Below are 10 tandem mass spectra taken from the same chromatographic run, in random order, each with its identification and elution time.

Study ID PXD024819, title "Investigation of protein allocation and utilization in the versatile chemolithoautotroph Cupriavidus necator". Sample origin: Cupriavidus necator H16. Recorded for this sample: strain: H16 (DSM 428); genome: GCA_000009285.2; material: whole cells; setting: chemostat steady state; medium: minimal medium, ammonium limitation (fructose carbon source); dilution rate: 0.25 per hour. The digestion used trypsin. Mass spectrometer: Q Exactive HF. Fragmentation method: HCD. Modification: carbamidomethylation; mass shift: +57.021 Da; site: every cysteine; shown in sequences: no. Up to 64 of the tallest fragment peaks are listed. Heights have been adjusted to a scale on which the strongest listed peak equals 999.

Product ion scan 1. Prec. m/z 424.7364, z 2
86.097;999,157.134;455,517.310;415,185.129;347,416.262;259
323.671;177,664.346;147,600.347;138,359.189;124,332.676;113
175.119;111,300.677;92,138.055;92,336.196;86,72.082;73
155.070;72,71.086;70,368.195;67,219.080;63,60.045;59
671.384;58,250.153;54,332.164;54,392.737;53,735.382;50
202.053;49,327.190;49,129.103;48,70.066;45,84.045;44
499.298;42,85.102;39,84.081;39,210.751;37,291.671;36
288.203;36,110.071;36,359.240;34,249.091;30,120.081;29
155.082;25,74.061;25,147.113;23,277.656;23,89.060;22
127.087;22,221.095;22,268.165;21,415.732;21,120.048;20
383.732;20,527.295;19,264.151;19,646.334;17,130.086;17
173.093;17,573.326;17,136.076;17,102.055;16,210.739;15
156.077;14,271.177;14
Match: LAM[Oxidation]TGAIR
Match confidence: almost certain, 99%
Fragment ions:
175.119,y1
288.203,y2
359.240,y3
416.262,y4
517.310,y5
664.346,y6
332.676,y6^2+
735.382,y7
368.195,y7^2+
185.129,b2
332.164,b3
271.177,y2-NH3
499.298,y5-H2O
250.153,y5-H2O^2+
600.347,y6-CH4SO
646.334,y6-H2O
300.677,y6-CH4SO^2+
323.671,y6-H2O^2+
671.384,y7-CH4SO
336.196,y7-CH4SO^2+
359.189,y7-H2O^2+
268.165,b3-CH4SO
157.134,a2
392.737,p-CH4SO^2+
415.732,p-H2O^2+
219.080,internal AM[Oxidation]
221.095,internal M[Oxidation]T-CO
249.091,internal M[Oxidation]T
74.061,T immonium
86.097,L/I immonium
Elution time: 22.3 minutes

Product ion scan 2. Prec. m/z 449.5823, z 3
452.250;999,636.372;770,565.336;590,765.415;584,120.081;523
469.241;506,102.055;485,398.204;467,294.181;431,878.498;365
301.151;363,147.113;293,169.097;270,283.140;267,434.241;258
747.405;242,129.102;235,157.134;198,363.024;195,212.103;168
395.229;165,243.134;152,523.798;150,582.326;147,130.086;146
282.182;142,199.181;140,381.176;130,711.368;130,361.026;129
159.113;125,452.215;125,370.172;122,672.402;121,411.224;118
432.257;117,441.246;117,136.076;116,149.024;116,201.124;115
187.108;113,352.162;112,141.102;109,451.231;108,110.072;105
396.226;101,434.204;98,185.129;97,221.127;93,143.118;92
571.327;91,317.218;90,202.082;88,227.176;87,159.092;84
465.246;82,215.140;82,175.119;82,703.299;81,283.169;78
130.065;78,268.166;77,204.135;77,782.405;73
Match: VSNPALEALGTFK
Match confidence: almost certain, 99%
Fragment ions:
147.113,y1
294.181,y2
395.229,y3
452.250,y4
565.336,y5
283.169,y5^2+
636.372,y6
765.415,y7
878.498,y8
523.798,y10^2+
187.108,b2
301.151,b3
398.204,b4
469.241,b5
582.326,b6
711.368,b7
782.405,b8
129.102,y1-H2O
130.086,y1-NH3
434.241,y4-H2O
747.405,y7-H2O
169.097,b2-H2O
283.140,b3-H2O
381.176,b4-NH3
451.231,b5-H2O
452.215,b5-NH3
159.113,a2
441.246,a5
157.134,internal AL-CO
185.129,internal AL
202.082,internal SN
212.103,internal NP
215.140,internal LE-CO
243.134,internal LE
282.182,internal PAL
370.172,internal SNPA
396.226,internal NPAL
411.224,internal PALE
102.055,E immonium
120.081,F immonium
Elution time: 50.2 minutes

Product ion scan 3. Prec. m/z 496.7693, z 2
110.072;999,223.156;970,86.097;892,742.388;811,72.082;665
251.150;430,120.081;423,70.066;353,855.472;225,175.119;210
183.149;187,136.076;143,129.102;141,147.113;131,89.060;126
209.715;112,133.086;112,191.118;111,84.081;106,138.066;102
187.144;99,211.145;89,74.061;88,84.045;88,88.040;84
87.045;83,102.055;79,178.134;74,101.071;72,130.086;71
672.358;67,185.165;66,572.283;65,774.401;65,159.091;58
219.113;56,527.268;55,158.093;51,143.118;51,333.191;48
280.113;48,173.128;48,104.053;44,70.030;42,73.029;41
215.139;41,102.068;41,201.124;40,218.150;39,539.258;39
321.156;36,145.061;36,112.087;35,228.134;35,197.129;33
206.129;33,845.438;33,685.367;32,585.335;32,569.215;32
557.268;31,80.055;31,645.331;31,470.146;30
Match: HIGLYAYR
Match confidence: almost certain, 99%
Fragment ions:
175.119,y1
572.283,y4
685.367,y5
742.388,y6
855.472,y7
251.150,b2
158.093,y1-NH3
321.156,y2-NH3
223.156,a2
86.097,L/I immonium
110.072,H immonium
112.087,R-NH3 immonium
136.076,Y immonium
Elution time: 27.9 minutes

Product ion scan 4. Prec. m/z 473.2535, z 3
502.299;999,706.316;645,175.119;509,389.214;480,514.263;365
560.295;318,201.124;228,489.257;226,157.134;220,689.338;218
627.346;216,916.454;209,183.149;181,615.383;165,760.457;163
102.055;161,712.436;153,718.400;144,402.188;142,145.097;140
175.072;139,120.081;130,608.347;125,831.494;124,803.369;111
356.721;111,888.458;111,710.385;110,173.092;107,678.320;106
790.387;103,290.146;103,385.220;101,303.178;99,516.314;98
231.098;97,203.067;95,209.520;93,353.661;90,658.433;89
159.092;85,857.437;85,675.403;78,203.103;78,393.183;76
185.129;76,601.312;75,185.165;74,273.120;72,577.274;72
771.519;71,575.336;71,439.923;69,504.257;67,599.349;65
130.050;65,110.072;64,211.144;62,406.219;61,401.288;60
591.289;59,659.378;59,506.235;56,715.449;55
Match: DSFRAEPILVDR
Match confidence: almost certain, 99%
Fragment ions:
175.119,y1
290.146,y2
389.214,y3
502.299,y4
615.383,y5
712.436,y6
356.721,y6^2+
608.347,y10^2+
203.067,b2
506.235,b4
577.274,b5
706.316,b6
353.661,b6^2+
803.369,b7
402.188,b7^2+
916.454,b8
273.120,y2-NH3
393.183,b7-H2O^2+
175.072,a2
678.320,a6
888.458,a8
183.149,internal PI-CO
211.144,internal PI
504.257,internal FRAE
102.055,E immonium
120.081,F immonium
Elution time: 37.6 minutes

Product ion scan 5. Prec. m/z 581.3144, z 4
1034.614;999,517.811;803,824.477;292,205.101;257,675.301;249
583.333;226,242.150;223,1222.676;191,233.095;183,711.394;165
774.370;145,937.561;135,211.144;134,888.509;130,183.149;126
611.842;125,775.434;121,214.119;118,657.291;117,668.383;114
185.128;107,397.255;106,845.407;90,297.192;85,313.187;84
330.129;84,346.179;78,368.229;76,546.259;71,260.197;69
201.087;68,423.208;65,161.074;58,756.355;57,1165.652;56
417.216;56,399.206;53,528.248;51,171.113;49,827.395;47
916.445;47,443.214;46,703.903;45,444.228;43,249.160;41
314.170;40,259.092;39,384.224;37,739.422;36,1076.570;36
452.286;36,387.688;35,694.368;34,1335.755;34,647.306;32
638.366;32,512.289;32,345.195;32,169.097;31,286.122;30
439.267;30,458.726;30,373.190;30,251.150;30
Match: TMLAEEVAAALGMPLLQWHIK
Match confidence: almost certain, 99%
Fragment ions:
260.197,y2
397.255,y3
583.333,y4
711.394,y5
824.477,y6
937.561,y7
1034.614,y8
517.811,y8^2+
1165.652,y9
1222.676,y10
611.842,y10^2+
1335.755,y11
668.383,y11^2+
703.903,y12^2+
739.422,y13^2+
233.095,b2
346.179,b3
417.216,b4
546.259,b5
675.301,b6
774.370,b7
845.407,b8
916.445,b9
694.368,y5-NH3
399.206,b4-H2O
528.248,b5-H2O
657.291,b6-H2O
756.355,b7-H2O
827.395,b8-H2O
205.101,a2
647.306,a6
171.113,internal VA
183.149,internal PL-CO
185.128,internal LA
201.087,internal AE
211.144,internal PL
214.119,internal AAA
242.150,internal LQ
251.150,internal HI
259.092,internal EE
286.122,internal GMP
313.187,internal VAAA
314.170,internal LAE
330.129,internal AEE
373.190,internal ALGM
443.214,internal LAEE
452.286,internal PLLQ
638.366,internal PLLQW
Elution time: 74.7 minutes

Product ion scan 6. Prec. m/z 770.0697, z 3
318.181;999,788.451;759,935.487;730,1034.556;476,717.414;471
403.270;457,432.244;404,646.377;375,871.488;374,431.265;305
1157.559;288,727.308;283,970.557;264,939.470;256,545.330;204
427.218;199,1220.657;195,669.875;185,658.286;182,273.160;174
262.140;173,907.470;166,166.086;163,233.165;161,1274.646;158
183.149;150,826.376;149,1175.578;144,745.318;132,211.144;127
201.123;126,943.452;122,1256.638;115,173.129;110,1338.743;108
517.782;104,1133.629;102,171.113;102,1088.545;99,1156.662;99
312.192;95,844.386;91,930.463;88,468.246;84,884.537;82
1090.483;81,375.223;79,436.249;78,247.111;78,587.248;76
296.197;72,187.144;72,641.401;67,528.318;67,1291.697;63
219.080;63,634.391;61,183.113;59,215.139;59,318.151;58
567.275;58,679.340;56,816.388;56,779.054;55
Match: IGFIPLTDCASVVM[Oxidation]AATLGLDK
Match confidence: almost certain, 99%
Fragment ions:
262.140,y2
375.223,y3
432.244,y4
545.330,y5
646.377,y6
717.414,y7
788.451,y8
935.487,y9
468.246,y9^2+
1034.556,y10
517.782,y10^2+
1133.629,y11
1220.657,y12
1291.697,y13
939.470,y18^2+
171.113,b2
318.181,b3
431.265,b4
528.318,b5
641.401,b6
1088.545,b10
1175.578,b11
1274.646,b12
871.488,y9-CH4SO
436.249,y9-CH4SO^2+
970.557,y10-CH4SO
1156.662,y12-CH4SO
907.470,y18-CH4SO^2+
930.463,y18-H2O^2+
1157.559,b11-H2O
1256.638,b12-H2O
403.270,a4
183.149,internal IP-CO
187.144,internal LT-CO
211.144,internal IP
215.139,internal LT
219.080,internal M[Oxidation]A
247.111,internal VM[Oxidation]
312.192,internal PLT
318.151,internal VM[Oxidation]A
427.218,internal PLTD
587.248,internal PLTDC
658.286,internal PLTDCA
Elution time: 67.2 minutes

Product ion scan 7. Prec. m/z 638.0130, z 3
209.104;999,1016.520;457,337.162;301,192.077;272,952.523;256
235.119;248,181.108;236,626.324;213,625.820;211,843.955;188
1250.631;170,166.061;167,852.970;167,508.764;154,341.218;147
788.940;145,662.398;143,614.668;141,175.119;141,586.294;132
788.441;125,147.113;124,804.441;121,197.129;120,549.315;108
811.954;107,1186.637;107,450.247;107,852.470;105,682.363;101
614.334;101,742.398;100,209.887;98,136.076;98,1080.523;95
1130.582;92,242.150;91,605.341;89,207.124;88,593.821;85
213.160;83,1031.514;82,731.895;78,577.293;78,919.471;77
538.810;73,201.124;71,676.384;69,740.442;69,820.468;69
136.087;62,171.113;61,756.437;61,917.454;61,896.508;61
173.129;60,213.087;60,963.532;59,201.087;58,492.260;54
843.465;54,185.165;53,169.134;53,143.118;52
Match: AHQLVLPHPDQALAM[Oxidation]VR
Match confidence: almost certain, 99%
Fragment ions:
175.119,y1
492.260,y4
605.341,y5
676.384,y6
804.441,y7
919.471,y8
1016.520,y9
508.764,y9^2+
577.293,y10^2+
1250.631,y11
625.820,y11^2+
682.363,y12^2+
731.895,y13^2+
788.441,y14^2+
852.470,y15^2+
614.334,y16^3+
209.104,b2
337.162,b3
450.247,b4
549.315,b5
662.398,b6
896.508,b8
740.442,y7-CH4SO
952.523,y9-CH4SO
1186.637,y11-CH4SO
593.821,y11-CH4SO^2+
756.437,y14-CH4SO^2+
820.468,y15-CH4SO^2+
843.465,y15-H2O^2+
843.955,y15-NH3^2+
181.108,a2
185.165,internal LV-CO
207.124,internal PH-CO
213.087,internal PD
213.160,internal LV
235.119,internal PH
242.150,internal QL
341.218,internal QLV
614.668,y16^3+ iso1
626.324,y11^2+ iso1
788.940,y14^2+ iso1
852.970,y15^2+ iso1
Elution time: 36.5 minutes

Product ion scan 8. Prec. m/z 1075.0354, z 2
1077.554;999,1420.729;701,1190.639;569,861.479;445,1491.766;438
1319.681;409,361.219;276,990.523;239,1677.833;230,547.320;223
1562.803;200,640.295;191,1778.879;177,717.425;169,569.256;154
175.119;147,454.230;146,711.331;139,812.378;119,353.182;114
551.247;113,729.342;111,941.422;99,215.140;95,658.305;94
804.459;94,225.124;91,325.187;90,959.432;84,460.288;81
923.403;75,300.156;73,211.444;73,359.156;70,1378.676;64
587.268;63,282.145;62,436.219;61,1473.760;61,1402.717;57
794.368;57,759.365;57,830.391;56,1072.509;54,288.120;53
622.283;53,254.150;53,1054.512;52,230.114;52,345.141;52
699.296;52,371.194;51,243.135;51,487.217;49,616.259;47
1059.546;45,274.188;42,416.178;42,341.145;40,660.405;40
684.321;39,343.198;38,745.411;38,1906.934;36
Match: ELGATDAATEISEGSGLSVSVR
Match confidence: almost certain, 99%
Fragment ions:
175.119,y1
274.188,y2
361.219,y3
460.288,y4
547.320,y5
660.405,y6
717.425,y7
804.459,y8
861.479,y9
990.523,y10
1077.554,y11
1190.639,y12
1319.681,y13
1420.729,y14
1491.766,y15
1562.803,y16
1677.833,y17
1778.879,y18
1906.934,y20
243.135,b2
300.156,b3
371.194,b4
587.268,b6
658.305,b7
729.342,b8
830.391,b9
959.432,b10
1072.509,b11
1059.546,y11-H2O
1402.717,y14-H2O
1473.760,y15-H2O
225.124,b2-H2O
282.145,b3-H2O
353.182,b4-H2O
454.230,b5-H2O
569.256,b6-H2O
640.295,b7-H2O
711.331,b8-H2O
812.378,b9-H2O
941.422,b10-H2O
1054.512,b11-H2O
215.140,a2
343.198,a4
230.114,internal GAT
288.120,internal ATD
345.141,internal GATD
359.156,internal ATDA
Elution time: 47.0 minutes

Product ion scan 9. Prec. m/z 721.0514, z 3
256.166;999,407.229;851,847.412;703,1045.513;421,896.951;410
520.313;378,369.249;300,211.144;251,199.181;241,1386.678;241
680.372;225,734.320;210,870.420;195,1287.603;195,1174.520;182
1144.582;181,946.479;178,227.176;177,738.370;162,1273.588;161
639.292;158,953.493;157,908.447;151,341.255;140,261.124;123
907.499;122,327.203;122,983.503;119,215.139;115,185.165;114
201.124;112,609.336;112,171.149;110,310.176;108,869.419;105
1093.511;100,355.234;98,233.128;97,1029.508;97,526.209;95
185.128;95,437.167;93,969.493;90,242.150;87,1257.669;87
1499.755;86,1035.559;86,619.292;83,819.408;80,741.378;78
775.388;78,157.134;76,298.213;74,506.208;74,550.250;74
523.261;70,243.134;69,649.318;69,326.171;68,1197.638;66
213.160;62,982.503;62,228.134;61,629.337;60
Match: AALLVGSYELVHCLDIPYK
Match confidence: almost certain, 99%
Fragment ions:
310.176,y2
407.229,y3
520.313,y4
908.447,y7
1045.513,y8
523.261,y8^2+
1144.582,y9
1257.669,y10
629.337,y10^2+
775.388,y12^2+
847.412,y14^2+
896.951,y15^2+
953.493,y16^2+
256.166,b3
369.249,b4
341.255,a4
157.134,internal AL-CO
185.128,internal AL
185.165,internal LV-CO
199.181,internal LL-CO
211.144,internal IP
213.160,internal LV
215.139,internal EL-CO
227.176,internal LL
233.128,internal PY-CO
243.134,internal EL
261.124,internal PY
298.213,internal ALL
326.171,internal DIP
437.167,internal GSYE
526.209,internal HCLD
Further peaks fit a co-eluting peptide: VVQLGDEVEVM[Oxidation]VLDIDEDK, 3+, precursor 721.02. Ions: b3 327.203, y4 506.208, y5 619.292, y6 734.320, b7 741.378, y8 946.479, b9 969.493, y9 1093.511
Elution time: 56.9 minutes

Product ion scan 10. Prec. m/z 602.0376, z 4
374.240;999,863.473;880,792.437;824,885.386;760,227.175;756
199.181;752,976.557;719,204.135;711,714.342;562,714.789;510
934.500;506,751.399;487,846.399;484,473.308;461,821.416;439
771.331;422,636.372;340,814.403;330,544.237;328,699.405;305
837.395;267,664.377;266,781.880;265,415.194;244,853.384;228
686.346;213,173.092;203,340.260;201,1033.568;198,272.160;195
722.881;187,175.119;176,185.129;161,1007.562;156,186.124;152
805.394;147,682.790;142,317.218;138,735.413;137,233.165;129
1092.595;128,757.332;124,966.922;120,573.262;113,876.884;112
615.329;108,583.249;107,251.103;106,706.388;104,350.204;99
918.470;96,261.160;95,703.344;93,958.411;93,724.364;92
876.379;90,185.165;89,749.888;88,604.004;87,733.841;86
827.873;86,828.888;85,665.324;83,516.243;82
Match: REEEGIEDM[Oxidation]AHDLLDYVGIGK
Match confidence: almost certain, 99%
Fragment ions:
204.135,y2
317.218,y3
374.240,y4
473.308,y5
636.372,y6
751.399,y7
1092.595,y10
615.329,y11^2+
724.364,y13^2+
781.880,y14^2+
846.399,y15^2+
415.194,b3
544.237,b4
714.342,b6
958.411,b8
714.789,b12^2+
771.331,b13^2+
827.873,b14^2+
885.386,b15^2+
966.922,b16^2+
186.124,y2-H2O
814.403,y15-CH4SO^2+
837.395,y15-H2O^2+
583.249,b5-H2O
876.379,b15-H2O^2+
516.243,a4
686.346,a6
876.884,b15-H2O^2+ iso1
Further peaks fit a co-eluting peptide: LIIAGASAFALR, 2+, precursor 601.87. Ions: y1 175.119, b2 227.175, b3 340.260, y6 664.377, y7 735.413, y8 792.437, y9 863.473, y10 976.557
Elution time: 51.6 minutes